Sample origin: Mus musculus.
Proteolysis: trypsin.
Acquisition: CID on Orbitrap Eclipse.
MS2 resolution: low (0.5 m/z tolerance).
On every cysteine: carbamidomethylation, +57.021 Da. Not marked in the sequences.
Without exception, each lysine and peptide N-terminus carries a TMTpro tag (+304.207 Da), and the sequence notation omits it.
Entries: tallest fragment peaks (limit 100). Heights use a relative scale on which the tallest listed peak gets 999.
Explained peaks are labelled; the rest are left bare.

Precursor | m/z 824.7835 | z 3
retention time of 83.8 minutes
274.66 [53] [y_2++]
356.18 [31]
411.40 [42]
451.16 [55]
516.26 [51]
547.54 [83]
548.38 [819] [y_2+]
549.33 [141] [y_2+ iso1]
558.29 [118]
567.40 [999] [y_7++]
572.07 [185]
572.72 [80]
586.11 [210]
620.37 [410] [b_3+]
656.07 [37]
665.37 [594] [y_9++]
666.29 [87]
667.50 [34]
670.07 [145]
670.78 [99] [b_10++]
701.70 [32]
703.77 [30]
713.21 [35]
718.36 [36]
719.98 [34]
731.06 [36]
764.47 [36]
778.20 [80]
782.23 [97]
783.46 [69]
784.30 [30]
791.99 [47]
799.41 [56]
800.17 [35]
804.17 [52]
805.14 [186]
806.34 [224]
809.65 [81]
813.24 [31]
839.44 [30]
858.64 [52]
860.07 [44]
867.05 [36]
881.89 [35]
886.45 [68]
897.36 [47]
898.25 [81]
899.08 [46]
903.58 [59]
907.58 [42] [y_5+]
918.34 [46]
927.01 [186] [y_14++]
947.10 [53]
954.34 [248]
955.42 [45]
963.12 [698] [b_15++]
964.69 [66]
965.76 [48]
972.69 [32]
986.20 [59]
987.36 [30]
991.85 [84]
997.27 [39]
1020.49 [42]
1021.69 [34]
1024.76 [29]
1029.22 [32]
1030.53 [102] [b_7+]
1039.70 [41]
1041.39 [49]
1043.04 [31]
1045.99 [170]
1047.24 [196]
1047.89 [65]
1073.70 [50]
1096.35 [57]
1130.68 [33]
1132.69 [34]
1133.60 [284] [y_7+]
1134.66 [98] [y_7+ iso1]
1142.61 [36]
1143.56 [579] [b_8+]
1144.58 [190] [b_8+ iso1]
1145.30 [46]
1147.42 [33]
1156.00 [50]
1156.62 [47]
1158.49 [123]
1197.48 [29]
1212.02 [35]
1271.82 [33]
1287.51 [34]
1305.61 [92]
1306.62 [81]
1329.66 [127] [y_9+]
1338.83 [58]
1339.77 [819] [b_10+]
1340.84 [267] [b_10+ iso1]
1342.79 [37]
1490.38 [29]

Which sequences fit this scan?
SEVPPTDIPVPEETEPK
Chance of being right: 99%

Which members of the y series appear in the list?
y2, y5, y7, y9 and y14.

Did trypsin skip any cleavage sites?
Missed sites: 0.

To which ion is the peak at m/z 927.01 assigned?
m/z 927.01 corresponds to y_14++, i.e. the last 14 residues (PPTDIPVPEETEPK), charge 2+.